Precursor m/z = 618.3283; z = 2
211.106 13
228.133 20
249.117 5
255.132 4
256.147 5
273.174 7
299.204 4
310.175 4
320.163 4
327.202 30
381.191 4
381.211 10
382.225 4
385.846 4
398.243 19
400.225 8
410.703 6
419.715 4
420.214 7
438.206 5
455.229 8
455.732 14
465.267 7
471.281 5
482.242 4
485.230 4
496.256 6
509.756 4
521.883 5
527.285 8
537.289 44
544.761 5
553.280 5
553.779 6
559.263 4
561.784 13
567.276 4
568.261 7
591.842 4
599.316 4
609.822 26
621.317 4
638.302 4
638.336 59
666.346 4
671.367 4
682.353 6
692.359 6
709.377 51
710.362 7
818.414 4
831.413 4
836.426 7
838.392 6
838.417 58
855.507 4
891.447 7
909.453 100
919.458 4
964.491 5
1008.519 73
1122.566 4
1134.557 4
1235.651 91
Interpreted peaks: b2-17 at 211.106 | b2 at 228.133 | a3 at 299.204 | b3-17 at 310.175 | b3 at 327.202 | b4-17 at 381.211 | b4 at 398.243 | y3 at 400.225 | y7-18^2 at 410.703 | y7^2 at 419.715 | y8^2 at 455.229 | y9-17^2 at 496.256 | b5 at 527.285 | y4 at 537.289 | y10-17^2 at 553.280 | y10-17^2 M+1 at 553.779 | y10^2 at 561.784 | parent-17^2 at 609.822 | y5-17 at 621.317 | y5 at 638.336 | b7-17 at 682.353 | y6-17 at 692.359 | y6 at 709.377 | b8-18 at 818.414 | b8 at 836.426 | y7 at 838.417 | y8-18 at 891.447 | y8 at 909.453 | b9 at 964.491 | y9 at 1008.519 | y10 at 1122.566 | parent at 1235.651
Ranking:
- LNVAEATHQPR [99%]
Chemical formula: C52H86N18O17
Mass error: +0.2 ppm
Matched intensity: 82%
Backbone bonds with an ion: 9 of 10
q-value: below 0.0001
Species: Caulobacter vibrioides
Residues whose order the peaks leave open: P10-R11

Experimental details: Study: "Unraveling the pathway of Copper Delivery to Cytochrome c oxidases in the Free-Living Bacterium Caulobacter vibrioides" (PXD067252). Material from Caulobacter vibrioides NA1000 was analysed. Sample details: strain: NA1000; material: whole cells. The proteins had been digested by trypsin. Acquired on timsTOF Pro.